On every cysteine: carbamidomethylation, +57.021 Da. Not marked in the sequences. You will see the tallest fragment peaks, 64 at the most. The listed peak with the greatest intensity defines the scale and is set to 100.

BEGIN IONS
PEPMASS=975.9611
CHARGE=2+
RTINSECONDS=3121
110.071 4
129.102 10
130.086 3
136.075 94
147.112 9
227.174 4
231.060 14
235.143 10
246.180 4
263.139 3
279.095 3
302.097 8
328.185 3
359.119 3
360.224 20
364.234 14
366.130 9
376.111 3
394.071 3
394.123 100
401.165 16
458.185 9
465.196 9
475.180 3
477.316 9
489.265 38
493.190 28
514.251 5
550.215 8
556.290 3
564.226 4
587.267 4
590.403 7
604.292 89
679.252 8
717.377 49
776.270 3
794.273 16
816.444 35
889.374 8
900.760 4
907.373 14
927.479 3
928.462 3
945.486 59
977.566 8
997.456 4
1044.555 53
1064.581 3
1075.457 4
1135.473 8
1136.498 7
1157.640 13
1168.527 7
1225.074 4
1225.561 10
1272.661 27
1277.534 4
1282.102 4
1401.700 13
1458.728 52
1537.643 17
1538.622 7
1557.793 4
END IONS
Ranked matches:
#1 DDYVGEDIVEVIN(+0.98)ENVK (confident, 99%)
Formula: C84H131N19O34
Precursor error: -1.5 ppm
Cleavages seen: 15 of 16
Measured neutral mass: 1949.908 Da
What each peak is: 129.102 y1-18 | 130.086 y1-17 | 136.075 imm(Y) | 147.112 y1 | 231.060 b2 | 235.143 internal YV-28 | 246.180 y2 | 263.139 internal YV | 279.095 internal DY | 302.097 internal GED | 328.185 internal DIV | 359.119 internal N(+0.98)EN | 360.224 y3 | 366.130 a3 | 376.111 b3-18 | 394.123 b3 | 401.165 internal VGED | 458.185 internal N(+0.98)ENV | 465.196 a4 | 475.180 b4-18 | 489.265 y4 | 493.190 b4 | 550.215 b5 | 587.267 y5-17 | 604.292 y5 | 679.252 b6 | 717.377 y6 | 776.270 b7-18 | 794.273 b7 | 816.444 y7 | 907.373 b8 | 927.479 y8-18 | 928.462 y8-17 | 945.486 y8 | 1044.555 y9 | 1135.473 b10 | 1157.640 y10 | 1272.661 y11 | 1401.700 y12 | 1458.728 y13 | 1557.793 y14

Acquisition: This sample is of Homo sapiens origin. Protease used: trypsin. The method of fragmentation was HCD.